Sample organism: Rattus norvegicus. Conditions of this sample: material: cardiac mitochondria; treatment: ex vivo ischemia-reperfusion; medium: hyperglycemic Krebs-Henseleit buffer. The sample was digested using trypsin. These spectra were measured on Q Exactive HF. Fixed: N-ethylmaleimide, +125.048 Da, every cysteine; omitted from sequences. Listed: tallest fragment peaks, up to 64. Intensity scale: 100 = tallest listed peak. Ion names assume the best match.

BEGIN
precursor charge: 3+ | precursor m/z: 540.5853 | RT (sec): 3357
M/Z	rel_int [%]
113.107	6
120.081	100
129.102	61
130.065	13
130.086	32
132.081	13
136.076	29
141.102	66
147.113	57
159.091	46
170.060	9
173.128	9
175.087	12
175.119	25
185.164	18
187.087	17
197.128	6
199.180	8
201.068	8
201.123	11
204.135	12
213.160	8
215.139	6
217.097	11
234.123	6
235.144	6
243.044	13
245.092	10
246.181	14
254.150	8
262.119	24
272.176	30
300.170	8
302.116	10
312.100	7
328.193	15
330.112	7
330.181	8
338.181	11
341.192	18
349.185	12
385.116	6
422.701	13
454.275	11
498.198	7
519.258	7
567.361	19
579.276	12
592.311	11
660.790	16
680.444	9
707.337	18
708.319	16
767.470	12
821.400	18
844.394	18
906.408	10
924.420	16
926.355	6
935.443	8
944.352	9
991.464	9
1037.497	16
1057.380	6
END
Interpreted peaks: y1 +K at 147.113, y2 +V at 246.181, y5 +QSM at 592.311, y6 +D at 707.337, y7 +H at 844.394, y7(2+) at 422.701, y8 +F at 991.464, y10(2+) +CT at 660.790, b2 +LW at 300.170, y1-H2O at 129.102, y1-NH3 at 130.086, a2 at 272.176, imm. F at 120.081, imm. W at 159.091
Interpretation: LWCTFHDQSMVK - confident, 98%
Mods: only the fixed ones; Molecular formula: C73H106N18O20S2; Theoretical neutral mass: 1618.7272 Da; Error: +4.2 ppm; Matched intensity: 41%; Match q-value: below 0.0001; Order not shown by the fragments: L1-W2, C3-T4, Q8-M10